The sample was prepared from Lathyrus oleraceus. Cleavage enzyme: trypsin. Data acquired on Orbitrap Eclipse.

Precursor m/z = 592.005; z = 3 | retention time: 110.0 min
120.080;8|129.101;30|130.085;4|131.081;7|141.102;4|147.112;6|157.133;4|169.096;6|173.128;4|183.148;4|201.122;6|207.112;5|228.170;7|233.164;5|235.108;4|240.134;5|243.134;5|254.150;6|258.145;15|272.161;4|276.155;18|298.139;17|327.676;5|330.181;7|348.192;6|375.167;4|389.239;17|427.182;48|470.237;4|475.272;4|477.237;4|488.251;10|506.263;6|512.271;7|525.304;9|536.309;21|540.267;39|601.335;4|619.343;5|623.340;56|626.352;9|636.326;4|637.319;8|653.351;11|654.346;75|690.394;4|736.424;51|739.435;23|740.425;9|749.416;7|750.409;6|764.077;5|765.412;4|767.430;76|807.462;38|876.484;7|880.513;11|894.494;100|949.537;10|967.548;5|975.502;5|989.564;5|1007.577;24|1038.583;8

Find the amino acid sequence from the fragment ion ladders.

Taking the precursor at m/z 592.005 with its charge of 3+, we get a neutral mass of 1772.993 Da.

Start at 19.018 (water plus a proton) and follow the y series from the C-terminus:
y1 147.112: +128.094 = K
y2 276.155: +129.043 = E
y3 389.239: +113.084 = L/I
y4 536.309: +147.070 = F
y5 623.340: +87.031 = S
y6 736.424: +113.084 = L/I
y7 807.462: +71.038 = A
y8 894.494: +87.032 = S
y9 1007.577: +113.083 = L/I
From the last y ion to the whole peptide (MH+): 766.42 = an unassigned stretch

b series, reading in from the N-terminus, initial value a proton (1.007):
b2 228.170: +227.163 = a gap that may be K + V (this step gives no order)
b? 525.304: +297.134 = an unassigned stretch
b? 654.346: +129.042 = E
b? 767.430: +113.084 = L/I
b? 880.513: +113.083 = L/I
b? 967.548: +87.035 = S
b? 1038.583: +71.035 = A

So far the sequence reads (227.163 Da)(297.134 Da)ELLSALSFLEK, with masses in place of the unread parts. I and L are not distinguished.

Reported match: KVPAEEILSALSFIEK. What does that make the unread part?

KV weighs 227.163, for the gap of 227.163.
PAE weighs 297.132, for the gap of 297.134.
Calculated mass 1772.992 Da; observed 1772.993 Da.

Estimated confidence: very strong
Marked peaks:
immonium F 120.080
y1-H2O 129.101
y1-NH3 130.085
internal PA-CO 141.102
y1 147.112
internal PA 169.096
internal LS-CO 173.128
internal LS 201.122
internal SF-CO 207.112
b2 228.170
internal SF 235.108
internal EI 243.134
b5-H2O^2 254.150
y2-H2O 258.145
internal LSA 272.161
y2 276.155
internal PAE 298.139
b6^2 327.676
internal LSF-H2O 330.181
internal LSF 348.192
y3 389.239
internal PAEE 427.182
b9-H2O^2 475.272
internal SFIE 477.237
b5 525.304
y4 536.309
internal PAEEI 540.267
y5 623.340
a6 626.352
b6-NH3 637.319
internal PAEEIL 653.351
b6 654.346
y6 736.424
a7 739.435
b7-H2O 749.416
b7-NH3 750.409
y14-NH3^2 765.412
b7 767.430
y7 807.462
y8-H2O 876.484
b8 880.513
y8 894.494
b9-H2O 949.537
b9 967.548
y9-H2O 989.564
y9 1007.577
b10 1038.583